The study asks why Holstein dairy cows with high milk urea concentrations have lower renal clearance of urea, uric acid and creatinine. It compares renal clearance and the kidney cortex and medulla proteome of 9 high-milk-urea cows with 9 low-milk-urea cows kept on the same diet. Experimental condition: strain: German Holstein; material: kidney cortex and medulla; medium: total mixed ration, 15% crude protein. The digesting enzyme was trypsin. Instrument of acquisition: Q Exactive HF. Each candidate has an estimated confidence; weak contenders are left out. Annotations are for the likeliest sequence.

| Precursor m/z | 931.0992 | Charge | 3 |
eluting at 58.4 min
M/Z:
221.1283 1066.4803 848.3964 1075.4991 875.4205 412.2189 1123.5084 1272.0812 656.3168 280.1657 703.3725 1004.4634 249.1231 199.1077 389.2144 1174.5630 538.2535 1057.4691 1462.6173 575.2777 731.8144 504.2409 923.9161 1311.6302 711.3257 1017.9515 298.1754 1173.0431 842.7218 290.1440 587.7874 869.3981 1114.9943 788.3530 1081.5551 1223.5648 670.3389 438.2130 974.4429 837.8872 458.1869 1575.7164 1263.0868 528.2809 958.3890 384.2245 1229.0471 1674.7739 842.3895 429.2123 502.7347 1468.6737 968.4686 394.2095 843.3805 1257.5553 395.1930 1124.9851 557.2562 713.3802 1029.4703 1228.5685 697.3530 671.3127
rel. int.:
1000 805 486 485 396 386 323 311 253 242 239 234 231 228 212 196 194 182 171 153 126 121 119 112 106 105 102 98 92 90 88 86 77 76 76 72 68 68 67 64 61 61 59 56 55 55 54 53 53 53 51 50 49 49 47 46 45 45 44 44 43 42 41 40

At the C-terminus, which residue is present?
It is arginine (R).

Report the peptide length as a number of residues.
26 residues.

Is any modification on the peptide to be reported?
Yes. Reportable: trioxidation on C14.

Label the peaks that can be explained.
internal PT (199.1077); a2 (221.1283); b2 (249.1231); internal PTV-H2O (280.1657); y2 (290.1440); internal PTV (298.1754); y3 (389.2144); internal PTVN (412.2189); b4-H2O (429.2123); y8(2+) (438.2130); internal PSTGD (458.1869); y9(2+) (502.7347); y4 (504.2409); b5-H2O (528.2809); y10(2+) (538.2535); internal PSTGDV (557.2562); y5 (575.2777); y11(2+) (587.7874); y12(2+) (656.3168); y6 (703.3725); y13(2+) (731.8144); y14(2+) (788.3530); y15(2+) (837.8872); y24(3+) (848.3964); y8 (875.4205); y17(2+) (923.9161); y18(2+) (974.4429); y9 (1004.4634); y19(2+) (1017.9515); y20-H2O(2+) (1057.4691); y20(2+) (1066.4803); y10 (1075.4991); y21-NH3(2+) (1114.9943); y21(2+) (1123.5084); y22(2+) (1173.0431); y11 (1174.5630); y23(2+) (1223.5648); y24-H2O(2+) (1263.0868); y24(2+) (1272.0812); y12 (1311.6302); y13 (1462.6173); y14 (1575.7164); y15 (1674.7739)

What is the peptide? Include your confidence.
TFPTVNPSTGDVIC(+47.98)HVAEGDKADVDR
Match confidence: probable, 90%